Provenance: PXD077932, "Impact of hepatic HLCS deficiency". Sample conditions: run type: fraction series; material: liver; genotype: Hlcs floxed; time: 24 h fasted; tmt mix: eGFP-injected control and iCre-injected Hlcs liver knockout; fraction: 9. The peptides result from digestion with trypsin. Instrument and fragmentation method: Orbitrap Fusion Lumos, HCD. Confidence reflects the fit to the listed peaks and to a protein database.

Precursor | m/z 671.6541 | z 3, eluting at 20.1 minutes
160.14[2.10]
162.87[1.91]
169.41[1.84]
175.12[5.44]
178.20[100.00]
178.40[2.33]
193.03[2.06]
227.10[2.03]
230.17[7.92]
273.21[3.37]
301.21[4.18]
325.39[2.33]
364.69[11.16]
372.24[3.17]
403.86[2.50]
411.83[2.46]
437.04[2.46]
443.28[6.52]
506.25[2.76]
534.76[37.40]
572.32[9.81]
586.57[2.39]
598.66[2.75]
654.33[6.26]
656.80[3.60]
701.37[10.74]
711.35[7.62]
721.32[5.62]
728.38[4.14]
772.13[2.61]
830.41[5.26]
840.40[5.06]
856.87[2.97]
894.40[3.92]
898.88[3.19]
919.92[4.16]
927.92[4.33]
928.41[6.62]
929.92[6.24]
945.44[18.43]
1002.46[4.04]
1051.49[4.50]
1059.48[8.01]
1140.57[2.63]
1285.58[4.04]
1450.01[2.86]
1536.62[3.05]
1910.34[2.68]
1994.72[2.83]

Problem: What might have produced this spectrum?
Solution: {"(tmt)-AAAEEEDGGPEGPNRER": "secure, 99%"}

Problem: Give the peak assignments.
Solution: y10++ (534.76) | b7+ (945.44) | y6++ (364.69) | b5+ (701.37) | b4+ (572.32) | b9+ (1059.48) | tag ion (230.17) | y6-NH3+ (711.35) | b3+ (443.28) | y5-NH3+ (654.33) | y13++ (721.32) | y1+ (175.12) | b6+ (830.41) | y7-NH3+ (840.40) | y10-NH3+ (1051.49) | b1+ (301.21) | b16++ (919.92) | y6+ (728.38) | b11+ (1285.58) | b8+ (1002.46) | y12++ (656.80) | a1+ (273.21) | b2+ (372.24) | y16++ (856.87) | y9++ (506.25) | PE internal (227.10)